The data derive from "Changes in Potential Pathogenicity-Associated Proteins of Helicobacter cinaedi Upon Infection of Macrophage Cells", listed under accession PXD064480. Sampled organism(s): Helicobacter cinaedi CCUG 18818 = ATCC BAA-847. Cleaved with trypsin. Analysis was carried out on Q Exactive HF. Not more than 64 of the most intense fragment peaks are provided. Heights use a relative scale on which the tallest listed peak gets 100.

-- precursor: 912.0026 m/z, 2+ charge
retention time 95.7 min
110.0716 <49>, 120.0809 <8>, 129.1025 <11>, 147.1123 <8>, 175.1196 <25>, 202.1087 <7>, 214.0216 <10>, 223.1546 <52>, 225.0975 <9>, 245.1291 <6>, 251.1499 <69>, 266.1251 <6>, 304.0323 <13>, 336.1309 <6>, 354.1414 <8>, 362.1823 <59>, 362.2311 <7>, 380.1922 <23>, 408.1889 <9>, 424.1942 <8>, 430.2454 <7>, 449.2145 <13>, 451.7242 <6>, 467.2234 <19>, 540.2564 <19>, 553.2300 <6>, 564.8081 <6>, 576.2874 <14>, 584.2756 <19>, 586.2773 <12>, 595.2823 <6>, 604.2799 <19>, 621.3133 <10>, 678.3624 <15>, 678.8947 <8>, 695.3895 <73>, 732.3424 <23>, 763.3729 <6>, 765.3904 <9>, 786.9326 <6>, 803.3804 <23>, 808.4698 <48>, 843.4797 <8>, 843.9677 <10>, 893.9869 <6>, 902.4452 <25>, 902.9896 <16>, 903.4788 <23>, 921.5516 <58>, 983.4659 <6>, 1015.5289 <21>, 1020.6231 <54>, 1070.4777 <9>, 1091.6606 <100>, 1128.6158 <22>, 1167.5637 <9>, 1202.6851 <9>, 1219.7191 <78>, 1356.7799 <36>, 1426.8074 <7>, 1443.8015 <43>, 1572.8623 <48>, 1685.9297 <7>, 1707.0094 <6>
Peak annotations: 110.0716 imm(H); 120.0809 imm(F); 175.1196 y1; 223.1546 a2; 225.0975 SH internal; 245.1291 PF internal; 251.1499 b2; 266.1251 HQ internal; 336.1309 ESH-H2O internal; 354.1414 ESH internal; 362.1823 b3-H2O; 380.1922 b3; 408.1889 PFY internal; 424.1942 SHQA internal; 449.2145 b4-H2O; 451.7242 b8(2+); 467.2234 b4; 564.8081 b10(2+); 576.2874 a5; 586.2773 b5-H2O; 604.2799 b5; 678.3624 y5-NH3; 678.8947 y11(2+); 695.3895 y5; 732.3424 b6; 786.9326 y13(2+); 803.3804 b7; 808.4698 y6; 843.4797 y14(2+); 902.4452 b8; 902.9896 precursor-H2O(2+); 903.4788 precursor-NH3(2+); 921.5516 y7; 1015.5289 b9; 1020.6231 y8; 1091.6606 y9; 1128.6158 b10; 1202.6851 y10-NH3; 1219.7191 y10; 1356.7799 y11; 1443.8015 y12; 1572.8623 y13; 1685.9297 y14
Possible peptides: {"HLESHQAVILPFYIR": "confident"}
Mods: none
Molecular formula: C86H131N23O21
Calculated mass: 1821.9890 Da
Precursor error: +0.9 ppm
Share of listed intensity explained: 86%
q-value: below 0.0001
Measured neutral mass: 1821.991 Da